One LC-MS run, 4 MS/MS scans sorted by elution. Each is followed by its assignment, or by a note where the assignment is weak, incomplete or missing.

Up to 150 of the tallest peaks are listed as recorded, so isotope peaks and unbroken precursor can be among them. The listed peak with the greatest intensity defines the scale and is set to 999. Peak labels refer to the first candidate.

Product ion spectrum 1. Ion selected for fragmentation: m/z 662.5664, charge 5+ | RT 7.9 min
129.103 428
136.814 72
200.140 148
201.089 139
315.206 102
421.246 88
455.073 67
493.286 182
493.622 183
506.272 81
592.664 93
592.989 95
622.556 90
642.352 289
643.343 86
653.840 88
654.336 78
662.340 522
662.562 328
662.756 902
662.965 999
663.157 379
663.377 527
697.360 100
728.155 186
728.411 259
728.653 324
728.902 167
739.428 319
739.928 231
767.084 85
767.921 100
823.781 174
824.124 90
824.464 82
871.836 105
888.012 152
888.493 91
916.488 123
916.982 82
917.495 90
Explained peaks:
ion	m/z
y(3)	315.206
y(6)	642.352
y(8)²⁺	421.246
y(14)²⁺	739.428
y(14)³⁺	493.286
y(30)⁵⁺	622.556
b(2)	201.089
b(7)	697.360
b(15)²⁺	767.921
b(18)²⁺	916.488
y(1)-H2O	129.103
y(2)-H2O	200.140
y(14)³⁺ M+1	493.622
y(14)²⁺ M+1	739.928
b(18)²⁺ M+1	916.982
Match: AEAKPAEPAKKPQSTPAEPAKKPDAKPTEPAK (0.60)

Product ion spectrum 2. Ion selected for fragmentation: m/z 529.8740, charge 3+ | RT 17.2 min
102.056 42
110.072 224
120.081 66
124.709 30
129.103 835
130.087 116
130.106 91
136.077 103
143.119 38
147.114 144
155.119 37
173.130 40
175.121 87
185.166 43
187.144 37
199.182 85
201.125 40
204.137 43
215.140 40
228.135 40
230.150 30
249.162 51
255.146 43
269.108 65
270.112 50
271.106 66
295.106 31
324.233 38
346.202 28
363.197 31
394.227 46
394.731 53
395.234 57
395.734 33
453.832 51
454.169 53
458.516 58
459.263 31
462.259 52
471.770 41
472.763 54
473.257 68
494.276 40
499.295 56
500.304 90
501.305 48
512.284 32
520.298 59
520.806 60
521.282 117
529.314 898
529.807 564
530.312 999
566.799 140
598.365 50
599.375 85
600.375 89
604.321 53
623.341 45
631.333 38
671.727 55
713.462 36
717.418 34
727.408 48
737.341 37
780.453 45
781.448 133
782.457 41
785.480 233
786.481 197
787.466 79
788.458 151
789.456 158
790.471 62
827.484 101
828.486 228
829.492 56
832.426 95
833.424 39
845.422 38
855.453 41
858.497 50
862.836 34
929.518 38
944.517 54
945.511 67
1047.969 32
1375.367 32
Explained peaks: no ion series assigned
Match: unassigned

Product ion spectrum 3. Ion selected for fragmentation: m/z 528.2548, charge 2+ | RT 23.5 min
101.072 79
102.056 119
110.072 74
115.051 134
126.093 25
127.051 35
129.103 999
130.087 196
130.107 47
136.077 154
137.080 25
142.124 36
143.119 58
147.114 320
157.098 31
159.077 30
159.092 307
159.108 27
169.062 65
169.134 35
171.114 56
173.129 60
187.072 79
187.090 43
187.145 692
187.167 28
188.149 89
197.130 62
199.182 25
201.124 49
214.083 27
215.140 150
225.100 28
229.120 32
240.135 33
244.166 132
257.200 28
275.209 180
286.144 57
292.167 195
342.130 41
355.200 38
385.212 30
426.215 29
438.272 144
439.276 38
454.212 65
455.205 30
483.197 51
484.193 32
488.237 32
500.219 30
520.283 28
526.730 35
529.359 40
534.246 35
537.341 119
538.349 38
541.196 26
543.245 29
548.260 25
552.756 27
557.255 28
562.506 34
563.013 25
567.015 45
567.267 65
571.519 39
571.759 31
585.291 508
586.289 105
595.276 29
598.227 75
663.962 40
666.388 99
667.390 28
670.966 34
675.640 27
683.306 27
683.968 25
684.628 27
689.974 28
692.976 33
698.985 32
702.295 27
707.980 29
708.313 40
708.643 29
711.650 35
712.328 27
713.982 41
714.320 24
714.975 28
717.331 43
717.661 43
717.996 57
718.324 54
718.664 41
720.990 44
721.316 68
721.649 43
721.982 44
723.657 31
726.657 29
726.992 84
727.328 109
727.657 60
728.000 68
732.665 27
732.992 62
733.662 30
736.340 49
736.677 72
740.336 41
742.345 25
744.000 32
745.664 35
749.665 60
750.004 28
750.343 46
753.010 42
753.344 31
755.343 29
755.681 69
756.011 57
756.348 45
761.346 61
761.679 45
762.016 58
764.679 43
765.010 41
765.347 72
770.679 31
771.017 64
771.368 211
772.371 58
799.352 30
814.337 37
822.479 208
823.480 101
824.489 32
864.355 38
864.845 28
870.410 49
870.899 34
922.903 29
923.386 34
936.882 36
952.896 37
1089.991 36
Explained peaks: no ion series assigned
Match: unassigned

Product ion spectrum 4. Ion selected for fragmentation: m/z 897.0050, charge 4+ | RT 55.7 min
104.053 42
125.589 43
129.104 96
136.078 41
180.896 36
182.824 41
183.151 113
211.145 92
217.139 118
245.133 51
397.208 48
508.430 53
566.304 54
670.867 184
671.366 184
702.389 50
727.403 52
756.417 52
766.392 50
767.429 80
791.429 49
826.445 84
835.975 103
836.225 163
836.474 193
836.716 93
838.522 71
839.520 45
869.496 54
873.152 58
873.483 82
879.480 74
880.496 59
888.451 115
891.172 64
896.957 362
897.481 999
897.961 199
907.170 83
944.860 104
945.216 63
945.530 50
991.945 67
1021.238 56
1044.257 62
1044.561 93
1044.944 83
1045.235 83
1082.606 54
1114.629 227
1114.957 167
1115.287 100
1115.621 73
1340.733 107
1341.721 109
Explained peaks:
ion	m/z
y(6)	702.389
y(8)	888.451
y(13)	1340.733
y(13)²⁺	670.867
y(14)²⁺	727.403
y(16)²⁺	791.429
y(25)³⁺	873.152
y(30)³⁺	1044.257
y(32)⁴⁺	835.975
b(2)	245.133
b(16)-H2O²⁺	880.496
b(21)-NH3²⁺	1114.629
a(2)	217.139
internal-PLAD	397.208
imm(M)	104.053
y(13)²⁺ M+1	671.366
y(32)⁴⁺ M+1	836.225
y(32)⁴⁺ M+2	836.474
y(25)³⁺ M+1	873.483
Match: MLPLADLLTPNRLEAELLAGLPIGGKADADEVIR (0.60)

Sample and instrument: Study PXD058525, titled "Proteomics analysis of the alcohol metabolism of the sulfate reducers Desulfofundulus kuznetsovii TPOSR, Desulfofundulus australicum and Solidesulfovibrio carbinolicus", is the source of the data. The sample: material: cells; genotype: wild type; treatment: electron donor: methanol; dose: 20 mM; medium: sulfate basal medium with cobalt and vitamin B12; time: mid-exponential phase. The proteins were cleaved with trypsin. Fragmentation by HCD; spectra measured on Orbitrap Exploris 480.